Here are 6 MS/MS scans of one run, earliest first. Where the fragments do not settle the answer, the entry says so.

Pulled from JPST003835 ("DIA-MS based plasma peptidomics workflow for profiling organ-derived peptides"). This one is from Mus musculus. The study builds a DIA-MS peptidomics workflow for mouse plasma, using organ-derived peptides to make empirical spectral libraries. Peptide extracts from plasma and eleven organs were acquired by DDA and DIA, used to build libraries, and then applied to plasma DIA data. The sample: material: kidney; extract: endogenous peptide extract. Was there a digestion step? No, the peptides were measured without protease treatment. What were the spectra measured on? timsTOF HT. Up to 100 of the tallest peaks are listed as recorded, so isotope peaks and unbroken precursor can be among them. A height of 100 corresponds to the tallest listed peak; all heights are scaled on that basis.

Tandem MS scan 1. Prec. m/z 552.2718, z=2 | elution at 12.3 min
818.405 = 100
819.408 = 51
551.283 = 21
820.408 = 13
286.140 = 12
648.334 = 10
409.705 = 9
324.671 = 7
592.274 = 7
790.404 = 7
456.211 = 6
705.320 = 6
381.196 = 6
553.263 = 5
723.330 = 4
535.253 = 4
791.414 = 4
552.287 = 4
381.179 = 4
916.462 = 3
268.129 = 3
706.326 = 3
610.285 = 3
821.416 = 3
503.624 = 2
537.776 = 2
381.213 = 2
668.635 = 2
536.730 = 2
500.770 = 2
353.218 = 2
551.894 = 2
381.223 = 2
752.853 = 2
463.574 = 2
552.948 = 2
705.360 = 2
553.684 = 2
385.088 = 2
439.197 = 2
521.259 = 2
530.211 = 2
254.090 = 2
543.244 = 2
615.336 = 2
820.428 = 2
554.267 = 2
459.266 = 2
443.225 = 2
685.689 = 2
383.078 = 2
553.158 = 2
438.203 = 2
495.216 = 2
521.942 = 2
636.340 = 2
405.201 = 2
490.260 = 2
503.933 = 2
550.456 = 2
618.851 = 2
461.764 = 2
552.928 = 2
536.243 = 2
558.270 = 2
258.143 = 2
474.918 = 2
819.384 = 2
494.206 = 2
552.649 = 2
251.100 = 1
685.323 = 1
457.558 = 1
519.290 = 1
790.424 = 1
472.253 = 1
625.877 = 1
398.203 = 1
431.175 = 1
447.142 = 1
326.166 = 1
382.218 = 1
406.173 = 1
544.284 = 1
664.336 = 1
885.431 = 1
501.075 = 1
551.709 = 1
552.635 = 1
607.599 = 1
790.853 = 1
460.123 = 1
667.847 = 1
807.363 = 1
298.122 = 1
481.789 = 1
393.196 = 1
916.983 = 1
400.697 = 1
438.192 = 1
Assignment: no peptide assigned

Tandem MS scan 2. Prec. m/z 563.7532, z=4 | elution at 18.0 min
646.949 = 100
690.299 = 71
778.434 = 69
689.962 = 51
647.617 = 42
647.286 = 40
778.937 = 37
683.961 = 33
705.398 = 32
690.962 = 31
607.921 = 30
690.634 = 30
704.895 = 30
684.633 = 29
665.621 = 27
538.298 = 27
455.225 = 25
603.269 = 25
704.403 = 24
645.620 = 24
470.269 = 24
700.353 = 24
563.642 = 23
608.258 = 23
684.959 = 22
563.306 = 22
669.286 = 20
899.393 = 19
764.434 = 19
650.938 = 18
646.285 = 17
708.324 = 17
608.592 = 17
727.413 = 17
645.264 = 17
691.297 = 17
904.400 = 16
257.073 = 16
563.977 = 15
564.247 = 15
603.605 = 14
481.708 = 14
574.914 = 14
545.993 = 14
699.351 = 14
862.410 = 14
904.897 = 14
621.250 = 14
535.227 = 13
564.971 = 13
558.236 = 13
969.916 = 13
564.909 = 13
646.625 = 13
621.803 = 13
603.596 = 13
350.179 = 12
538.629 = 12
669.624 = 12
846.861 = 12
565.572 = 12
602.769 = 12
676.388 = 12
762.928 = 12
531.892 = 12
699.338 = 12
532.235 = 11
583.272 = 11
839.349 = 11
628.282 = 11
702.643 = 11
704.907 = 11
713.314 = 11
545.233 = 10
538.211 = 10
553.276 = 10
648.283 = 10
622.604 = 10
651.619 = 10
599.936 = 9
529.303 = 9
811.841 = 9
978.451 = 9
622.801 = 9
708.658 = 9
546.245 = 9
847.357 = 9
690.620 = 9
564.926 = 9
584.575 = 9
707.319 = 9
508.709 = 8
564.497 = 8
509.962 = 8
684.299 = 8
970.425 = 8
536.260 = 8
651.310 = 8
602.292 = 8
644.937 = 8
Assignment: SPNYLDDPTNSWYHTQNLS
How sure: 60%
Alternative assignments: other (40%)
Marked peaks: 690.299 b6 | 699.338 y6 | 839.349 y14^2

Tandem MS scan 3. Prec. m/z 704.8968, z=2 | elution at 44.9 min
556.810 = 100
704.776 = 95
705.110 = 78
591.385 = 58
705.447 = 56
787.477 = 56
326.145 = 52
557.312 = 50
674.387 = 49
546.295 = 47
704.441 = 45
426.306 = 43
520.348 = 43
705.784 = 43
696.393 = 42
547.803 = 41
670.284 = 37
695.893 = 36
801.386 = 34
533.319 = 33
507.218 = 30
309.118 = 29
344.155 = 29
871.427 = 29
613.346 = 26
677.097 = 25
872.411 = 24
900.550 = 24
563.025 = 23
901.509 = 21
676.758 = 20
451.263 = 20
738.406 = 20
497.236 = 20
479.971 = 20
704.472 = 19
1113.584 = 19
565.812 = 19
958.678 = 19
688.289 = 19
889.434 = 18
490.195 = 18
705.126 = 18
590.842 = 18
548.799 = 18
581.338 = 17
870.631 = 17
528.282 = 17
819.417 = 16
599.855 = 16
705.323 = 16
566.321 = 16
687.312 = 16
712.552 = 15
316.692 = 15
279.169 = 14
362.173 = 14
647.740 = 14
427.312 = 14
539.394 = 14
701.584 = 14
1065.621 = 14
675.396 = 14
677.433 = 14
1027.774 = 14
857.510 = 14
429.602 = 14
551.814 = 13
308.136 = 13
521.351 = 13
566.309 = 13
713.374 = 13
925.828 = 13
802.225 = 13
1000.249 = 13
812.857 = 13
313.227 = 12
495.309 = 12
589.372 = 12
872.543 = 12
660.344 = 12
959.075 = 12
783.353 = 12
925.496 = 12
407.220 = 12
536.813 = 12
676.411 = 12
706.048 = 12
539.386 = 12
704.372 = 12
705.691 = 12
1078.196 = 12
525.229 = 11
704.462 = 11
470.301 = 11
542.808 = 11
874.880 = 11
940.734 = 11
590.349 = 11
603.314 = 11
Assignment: QTNPTYLAKLIF
How sure: 95%
Alternative assignments: none
Mods: none
Precursor mass error: +2.0 ppm
Cleavages seen: 4 of 11
Order taken from the database: Q1-N3, P4-L7, K9-L10, I11-F12
Marked peaks: 279.169 y2 | 326.145 b3-H2O | 344.155 b3 | 362.173 internal PTY | 426.306 internal LAKL | 427.312 internal LAKL iso1 | 520.348 y4 | 521.351 y4 iso1 | 525.229 b5-NH3 | 533.319 y9^2 | 556.810 b10-H2O^2 | 557.312 b10-H2O^2 iso1 | 565.812 b10^2 | 566.309 b10^2 iso1 | 581.338 y10-H2O^2 | 591.385 y5 | 613.346 b11-H2O^2 | 674.387 internal PTYLAK | 675.396 internal PTYLAK iso1 | 687.312 b6-H2O | 688.289 b6-NH3 | 695.893 prec-H2O^2 | 696.393 prec-H2O^2 iso1 | 871.427 b8-H2O | 872.411 b8-NH3 | 889.434 b8 | 1065.621 y9 | 1113.584 b10-NH3

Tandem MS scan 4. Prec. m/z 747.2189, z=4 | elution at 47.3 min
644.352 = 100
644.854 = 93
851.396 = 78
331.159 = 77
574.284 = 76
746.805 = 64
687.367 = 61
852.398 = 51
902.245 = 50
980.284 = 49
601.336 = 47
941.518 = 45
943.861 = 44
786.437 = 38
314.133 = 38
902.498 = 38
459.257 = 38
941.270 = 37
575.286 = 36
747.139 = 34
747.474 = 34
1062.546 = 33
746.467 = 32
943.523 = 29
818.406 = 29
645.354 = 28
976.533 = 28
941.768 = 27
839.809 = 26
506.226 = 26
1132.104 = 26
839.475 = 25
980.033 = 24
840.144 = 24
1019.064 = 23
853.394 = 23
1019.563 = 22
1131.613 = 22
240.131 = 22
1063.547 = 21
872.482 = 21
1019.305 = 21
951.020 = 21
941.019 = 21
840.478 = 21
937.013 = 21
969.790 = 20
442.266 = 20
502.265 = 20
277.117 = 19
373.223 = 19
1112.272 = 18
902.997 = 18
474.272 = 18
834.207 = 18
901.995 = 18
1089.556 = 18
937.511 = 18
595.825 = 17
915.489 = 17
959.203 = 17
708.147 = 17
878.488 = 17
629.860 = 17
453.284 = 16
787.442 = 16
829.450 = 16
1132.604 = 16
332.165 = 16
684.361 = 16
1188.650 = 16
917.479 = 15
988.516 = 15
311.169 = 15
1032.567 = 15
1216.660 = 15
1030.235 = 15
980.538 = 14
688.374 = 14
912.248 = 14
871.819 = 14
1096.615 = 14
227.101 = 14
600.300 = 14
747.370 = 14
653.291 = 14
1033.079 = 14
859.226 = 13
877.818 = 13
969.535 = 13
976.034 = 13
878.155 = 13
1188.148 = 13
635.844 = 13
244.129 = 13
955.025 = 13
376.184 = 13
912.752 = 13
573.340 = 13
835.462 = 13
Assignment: unidentified

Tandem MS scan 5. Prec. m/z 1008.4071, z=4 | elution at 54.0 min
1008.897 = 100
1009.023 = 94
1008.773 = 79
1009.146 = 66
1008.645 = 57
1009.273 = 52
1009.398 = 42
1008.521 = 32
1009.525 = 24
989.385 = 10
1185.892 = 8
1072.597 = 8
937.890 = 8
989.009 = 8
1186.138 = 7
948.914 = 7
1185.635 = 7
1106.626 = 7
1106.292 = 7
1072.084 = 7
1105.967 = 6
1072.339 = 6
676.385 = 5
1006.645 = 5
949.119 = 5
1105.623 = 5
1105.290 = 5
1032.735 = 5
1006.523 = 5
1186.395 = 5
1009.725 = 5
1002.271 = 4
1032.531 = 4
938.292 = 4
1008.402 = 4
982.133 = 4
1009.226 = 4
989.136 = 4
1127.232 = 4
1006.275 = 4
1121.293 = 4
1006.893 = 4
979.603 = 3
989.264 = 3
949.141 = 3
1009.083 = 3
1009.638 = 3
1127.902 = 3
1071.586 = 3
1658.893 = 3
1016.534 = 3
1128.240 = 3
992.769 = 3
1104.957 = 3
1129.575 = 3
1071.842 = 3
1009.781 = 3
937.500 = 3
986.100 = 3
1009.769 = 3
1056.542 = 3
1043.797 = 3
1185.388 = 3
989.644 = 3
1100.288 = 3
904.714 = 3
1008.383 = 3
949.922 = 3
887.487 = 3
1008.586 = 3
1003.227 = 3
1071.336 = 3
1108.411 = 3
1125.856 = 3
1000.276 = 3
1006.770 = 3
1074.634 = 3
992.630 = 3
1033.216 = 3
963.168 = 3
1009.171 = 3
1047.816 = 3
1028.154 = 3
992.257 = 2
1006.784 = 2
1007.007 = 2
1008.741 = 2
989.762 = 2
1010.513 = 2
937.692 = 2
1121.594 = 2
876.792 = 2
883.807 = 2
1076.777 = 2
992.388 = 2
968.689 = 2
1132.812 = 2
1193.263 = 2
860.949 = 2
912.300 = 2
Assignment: no confident match

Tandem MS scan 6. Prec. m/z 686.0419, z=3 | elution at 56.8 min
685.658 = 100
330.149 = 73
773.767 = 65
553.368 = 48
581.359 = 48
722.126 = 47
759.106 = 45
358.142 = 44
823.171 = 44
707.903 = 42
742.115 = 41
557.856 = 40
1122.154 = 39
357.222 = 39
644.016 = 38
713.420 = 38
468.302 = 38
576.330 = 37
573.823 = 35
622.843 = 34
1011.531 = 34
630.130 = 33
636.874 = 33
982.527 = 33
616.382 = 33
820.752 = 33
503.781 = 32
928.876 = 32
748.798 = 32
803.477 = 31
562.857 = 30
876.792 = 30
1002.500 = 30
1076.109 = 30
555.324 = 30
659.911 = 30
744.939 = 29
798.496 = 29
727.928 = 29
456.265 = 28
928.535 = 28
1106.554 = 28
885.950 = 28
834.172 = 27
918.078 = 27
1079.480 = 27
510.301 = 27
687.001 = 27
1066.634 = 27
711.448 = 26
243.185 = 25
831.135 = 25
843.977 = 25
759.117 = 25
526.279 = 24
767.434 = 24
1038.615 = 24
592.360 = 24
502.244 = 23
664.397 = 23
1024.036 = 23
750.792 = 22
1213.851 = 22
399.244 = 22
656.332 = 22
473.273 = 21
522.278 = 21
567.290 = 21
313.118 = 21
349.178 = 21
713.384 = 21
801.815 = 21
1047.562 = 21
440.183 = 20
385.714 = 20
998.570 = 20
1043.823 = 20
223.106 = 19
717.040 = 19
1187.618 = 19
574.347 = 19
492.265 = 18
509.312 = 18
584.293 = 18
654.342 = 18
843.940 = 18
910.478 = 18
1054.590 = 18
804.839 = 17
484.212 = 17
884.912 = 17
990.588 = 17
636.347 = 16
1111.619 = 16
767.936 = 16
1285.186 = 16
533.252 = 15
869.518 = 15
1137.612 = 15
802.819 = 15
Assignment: not identified